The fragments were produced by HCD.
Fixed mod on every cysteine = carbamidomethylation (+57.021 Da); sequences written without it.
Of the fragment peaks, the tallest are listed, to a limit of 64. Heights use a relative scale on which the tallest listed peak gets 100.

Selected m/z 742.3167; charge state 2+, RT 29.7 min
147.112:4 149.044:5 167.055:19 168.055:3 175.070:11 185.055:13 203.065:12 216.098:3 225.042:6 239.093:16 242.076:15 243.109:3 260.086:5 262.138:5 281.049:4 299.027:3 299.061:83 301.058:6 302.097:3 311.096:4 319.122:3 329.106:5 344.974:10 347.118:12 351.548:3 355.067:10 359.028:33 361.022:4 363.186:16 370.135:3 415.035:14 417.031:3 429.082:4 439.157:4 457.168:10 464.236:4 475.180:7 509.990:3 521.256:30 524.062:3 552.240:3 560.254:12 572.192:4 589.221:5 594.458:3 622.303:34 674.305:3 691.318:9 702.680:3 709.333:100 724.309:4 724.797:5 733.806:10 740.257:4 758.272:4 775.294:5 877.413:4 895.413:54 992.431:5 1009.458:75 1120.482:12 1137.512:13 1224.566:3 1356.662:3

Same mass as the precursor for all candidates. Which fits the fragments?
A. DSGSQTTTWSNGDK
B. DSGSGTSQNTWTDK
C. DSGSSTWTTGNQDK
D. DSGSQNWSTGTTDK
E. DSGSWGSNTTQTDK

(D)
How many b and y ions does each candidate match? 9 for A, 8 for B, 7 for C, 16 for D and 8 for E.

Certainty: very strong
Fragment annotation: 147.112 y1 | 262.138 y2 | 363.186 y3 | 464.236 y4 | 521.256 y5 | 622.303 y6 | 709.333 y7 | 895.413 y8 | 1009.458 y9 | 1137.512 y10 | 203.065 b2 | 260.086 b3 | 347.118 b4 | 475.180 b5 | 589.221 b6 | 775.294 b7 | 691.318 y7-H2O | 992.431 y9-NH3 | 1120.482 y10-NH3 | 560.254 y10-H2O++ | 185.055 b2-H2O | 242.076 b3-H2O | 329.106 b4-H2O | 457.168 b5-H2O | 572.192 b6-NH3 | 758.272 b7-NH3 | 175.070 a2 | 319.122 a4 | 733.806 precursor-NH3++ | 216.098 internal SQ | 243.109 internal QN